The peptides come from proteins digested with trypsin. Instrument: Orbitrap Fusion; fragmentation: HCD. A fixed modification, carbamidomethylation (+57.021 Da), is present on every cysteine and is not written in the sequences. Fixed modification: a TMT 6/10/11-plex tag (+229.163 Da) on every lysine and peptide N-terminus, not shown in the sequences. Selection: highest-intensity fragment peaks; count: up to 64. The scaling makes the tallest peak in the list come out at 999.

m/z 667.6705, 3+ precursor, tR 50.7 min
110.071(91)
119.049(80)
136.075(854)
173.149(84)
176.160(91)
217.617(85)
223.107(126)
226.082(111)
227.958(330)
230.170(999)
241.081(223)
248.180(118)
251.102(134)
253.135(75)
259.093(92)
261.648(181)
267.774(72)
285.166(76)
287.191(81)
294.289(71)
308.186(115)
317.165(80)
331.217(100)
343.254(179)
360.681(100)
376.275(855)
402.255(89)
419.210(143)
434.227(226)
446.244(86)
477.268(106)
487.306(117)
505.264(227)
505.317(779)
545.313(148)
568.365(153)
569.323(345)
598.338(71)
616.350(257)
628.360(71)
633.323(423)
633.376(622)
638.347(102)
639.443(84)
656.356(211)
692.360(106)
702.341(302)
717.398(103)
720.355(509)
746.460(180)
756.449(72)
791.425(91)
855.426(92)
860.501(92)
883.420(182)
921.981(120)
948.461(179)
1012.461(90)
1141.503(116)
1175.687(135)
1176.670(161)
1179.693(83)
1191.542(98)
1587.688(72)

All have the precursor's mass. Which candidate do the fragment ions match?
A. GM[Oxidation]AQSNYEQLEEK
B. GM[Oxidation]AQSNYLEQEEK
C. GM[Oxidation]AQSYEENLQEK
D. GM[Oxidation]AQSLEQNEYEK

Option C: GM[Oxidation]AQSYEENLQEK.

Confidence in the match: 0.99
Labelled peaks: 376.275 y1; 505.317 y2; 633.376 y3; 746.460 y4; 860.501 y5; 287.191 b1; 434.227 b2; 505.264 b3; 633.323 b4; 720.355 b5; 883.420 b6; 1012.461 b7; 1141.503 b8; 487.306 y2-18; 616.350 y3-17; 308.186 y3-18^2; 569.323 b4-64; 656.356 b5-64; 702.341 b5-18; 948.461 b7-64; 1191.542 b9-64; 477.268 a3; 692.360 a5; 855.426 a6; 223.107 SY-28 internal; 241.081 EE-18 internal; 251.102 SY internal; 259.093 EE internal; 136.075 immonium Y; 230.170 cleaved tag